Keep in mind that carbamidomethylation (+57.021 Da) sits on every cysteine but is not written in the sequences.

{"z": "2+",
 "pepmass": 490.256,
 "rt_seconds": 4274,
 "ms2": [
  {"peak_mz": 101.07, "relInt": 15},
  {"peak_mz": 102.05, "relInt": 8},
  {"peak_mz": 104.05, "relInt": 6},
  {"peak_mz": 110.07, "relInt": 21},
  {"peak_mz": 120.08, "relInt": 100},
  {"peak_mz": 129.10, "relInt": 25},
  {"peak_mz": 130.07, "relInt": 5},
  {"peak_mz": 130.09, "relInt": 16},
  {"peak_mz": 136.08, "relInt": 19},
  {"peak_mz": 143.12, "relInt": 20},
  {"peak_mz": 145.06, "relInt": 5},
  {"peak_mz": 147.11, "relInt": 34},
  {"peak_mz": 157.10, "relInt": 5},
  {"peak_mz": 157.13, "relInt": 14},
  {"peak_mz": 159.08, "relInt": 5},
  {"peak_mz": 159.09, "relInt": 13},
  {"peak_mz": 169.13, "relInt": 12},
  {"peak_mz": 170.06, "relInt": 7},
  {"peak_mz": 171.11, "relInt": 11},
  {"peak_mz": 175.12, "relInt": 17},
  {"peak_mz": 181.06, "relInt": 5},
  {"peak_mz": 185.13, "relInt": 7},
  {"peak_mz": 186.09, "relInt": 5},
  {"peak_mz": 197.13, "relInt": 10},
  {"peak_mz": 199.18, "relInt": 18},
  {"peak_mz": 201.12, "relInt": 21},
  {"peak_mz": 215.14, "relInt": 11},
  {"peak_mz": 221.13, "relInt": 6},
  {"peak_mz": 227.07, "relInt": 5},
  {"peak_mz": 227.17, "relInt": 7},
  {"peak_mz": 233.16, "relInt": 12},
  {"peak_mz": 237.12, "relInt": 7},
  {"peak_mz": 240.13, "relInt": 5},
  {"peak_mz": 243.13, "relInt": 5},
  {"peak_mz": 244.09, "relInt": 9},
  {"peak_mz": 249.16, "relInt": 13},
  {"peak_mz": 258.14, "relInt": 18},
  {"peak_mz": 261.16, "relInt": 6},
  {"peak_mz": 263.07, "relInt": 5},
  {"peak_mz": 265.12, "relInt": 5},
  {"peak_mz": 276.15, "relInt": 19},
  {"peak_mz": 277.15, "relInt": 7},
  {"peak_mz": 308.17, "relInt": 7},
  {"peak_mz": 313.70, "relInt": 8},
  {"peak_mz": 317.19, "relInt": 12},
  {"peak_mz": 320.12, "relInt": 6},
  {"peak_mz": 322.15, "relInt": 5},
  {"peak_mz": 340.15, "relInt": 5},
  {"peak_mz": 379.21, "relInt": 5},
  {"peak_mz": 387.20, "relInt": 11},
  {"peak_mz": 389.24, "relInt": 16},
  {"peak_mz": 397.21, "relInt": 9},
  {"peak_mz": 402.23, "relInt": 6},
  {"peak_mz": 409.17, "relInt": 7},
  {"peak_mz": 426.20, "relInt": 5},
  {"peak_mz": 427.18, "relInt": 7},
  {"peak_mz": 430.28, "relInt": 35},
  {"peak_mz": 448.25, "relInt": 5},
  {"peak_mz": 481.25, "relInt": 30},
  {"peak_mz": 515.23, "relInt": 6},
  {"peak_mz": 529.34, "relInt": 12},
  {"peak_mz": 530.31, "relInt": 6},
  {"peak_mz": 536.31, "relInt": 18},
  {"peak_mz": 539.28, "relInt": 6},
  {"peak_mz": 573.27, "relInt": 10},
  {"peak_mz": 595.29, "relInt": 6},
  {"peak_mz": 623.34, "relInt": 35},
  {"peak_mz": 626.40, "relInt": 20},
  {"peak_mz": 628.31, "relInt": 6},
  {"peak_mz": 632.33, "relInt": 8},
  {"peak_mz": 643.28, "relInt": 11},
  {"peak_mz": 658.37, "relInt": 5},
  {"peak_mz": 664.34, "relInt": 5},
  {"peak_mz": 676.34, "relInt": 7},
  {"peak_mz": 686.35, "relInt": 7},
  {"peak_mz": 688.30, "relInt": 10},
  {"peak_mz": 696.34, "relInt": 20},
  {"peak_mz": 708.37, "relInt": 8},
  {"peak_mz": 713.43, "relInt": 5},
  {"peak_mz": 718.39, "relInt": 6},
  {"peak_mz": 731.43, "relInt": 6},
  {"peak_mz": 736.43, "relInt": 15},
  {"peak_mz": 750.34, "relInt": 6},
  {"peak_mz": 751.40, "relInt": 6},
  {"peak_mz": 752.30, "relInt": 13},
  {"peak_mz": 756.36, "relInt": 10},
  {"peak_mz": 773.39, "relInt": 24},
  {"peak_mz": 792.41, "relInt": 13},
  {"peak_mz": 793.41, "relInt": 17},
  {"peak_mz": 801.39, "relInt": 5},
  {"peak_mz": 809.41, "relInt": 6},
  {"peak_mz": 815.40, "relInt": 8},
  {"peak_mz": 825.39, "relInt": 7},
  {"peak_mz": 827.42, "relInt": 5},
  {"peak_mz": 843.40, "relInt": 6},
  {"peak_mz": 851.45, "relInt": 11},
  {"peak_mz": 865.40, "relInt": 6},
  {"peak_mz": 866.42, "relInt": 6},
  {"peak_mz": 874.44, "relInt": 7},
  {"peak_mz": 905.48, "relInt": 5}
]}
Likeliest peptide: QDLSFIEK [99%]
PTMs: none
Monoisotopic mass: 978.5022 Da
Backbone bonds with an ion: 7 of 7
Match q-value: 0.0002
Precursor neutral mass: 978.497 Da
Residues whose order the peaks leave open: none
Annotation: 101.07 a1+, 102.05 immonium E, 120.08 immonium F, 129.10 y1-H2O+, 130.09 y1-NH3+, 147.11 y1+, 227.07 b2-NH3+, 244.09 b2+, 258.14 y2-H2O+, 276.15 y2+, 340.15 b3-NH3+, 389.24 y3+, 426.20 b4-H2O+, 427.18 b4-NH3+, 481.25 precursor-H2O++, 536.31 y4+, 573.27 b5-H2O+, 623.34 y5+, 686.35 b6-H2O+, 736.43 y6+, 815.40 b7-H2O+, 851.45 y7+

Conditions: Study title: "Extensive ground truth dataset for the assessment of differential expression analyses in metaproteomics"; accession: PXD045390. Enzymatic digestion was performed using trypsin. These are HCD spectra acquired on Orbitrap Exploris 480.